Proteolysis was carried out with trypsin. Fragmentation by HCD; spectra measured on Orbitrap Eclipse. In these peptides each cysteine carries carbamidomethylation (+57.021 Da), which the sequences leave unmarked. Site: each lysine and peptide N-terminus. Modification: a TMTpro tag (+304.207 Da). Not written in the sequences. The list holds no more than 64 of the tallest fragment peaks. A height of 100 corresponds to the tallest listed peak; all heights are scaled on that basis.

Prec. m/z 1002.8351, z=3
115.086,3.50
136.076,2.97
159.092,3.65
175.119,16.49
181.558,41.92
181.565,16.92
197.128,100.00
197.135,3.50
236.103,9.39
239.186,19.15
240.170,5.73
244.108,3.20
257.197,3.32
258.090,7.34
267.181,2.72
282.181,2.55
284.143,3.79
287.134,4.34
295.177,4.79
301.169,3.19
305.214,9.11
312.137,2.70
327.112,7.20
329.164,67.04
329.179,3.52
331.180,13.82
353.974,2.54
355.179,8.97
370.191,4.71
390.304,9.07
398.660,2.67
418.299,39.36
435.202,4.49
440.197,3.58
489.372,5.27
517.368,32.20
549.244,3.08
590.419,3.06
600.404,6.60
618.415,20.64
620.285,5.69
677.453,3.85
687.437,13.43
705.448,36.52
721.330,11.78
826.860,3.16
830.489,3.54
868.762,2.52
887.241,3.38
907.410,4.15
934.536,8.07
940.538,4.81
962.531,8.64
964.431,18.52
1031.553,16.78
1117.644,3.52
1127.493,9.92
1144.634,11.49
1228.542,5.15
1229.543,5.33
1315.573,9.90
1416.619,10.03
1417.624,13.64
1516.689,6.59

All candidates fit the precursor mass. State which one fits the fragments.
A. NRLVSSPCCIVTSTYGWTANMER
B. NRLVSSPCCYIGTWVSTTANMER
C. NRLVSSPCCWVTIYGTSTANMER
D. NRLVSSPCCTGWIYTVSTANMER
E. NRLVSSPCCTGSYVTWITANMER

Option A.

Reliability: 0.90
Peak labels: y1 = 175.119 | y3 = 435.202 | y4 = 549.244 | y5 = 620.285 | y6 = 721.330 | y7 = 907.410 | y8 = 964.431 | y9 = 1127.493 | y10 = 1228.542 | y11 = 1315.573 | y12 = 1416.619 | y2-NH3 = 287.134 | Imm-Y = 136.076 | Imm-W = 159.092 | cleaved tag = 305.214 | y10 isotope = 1229.543 | y12 isotope = 1417.624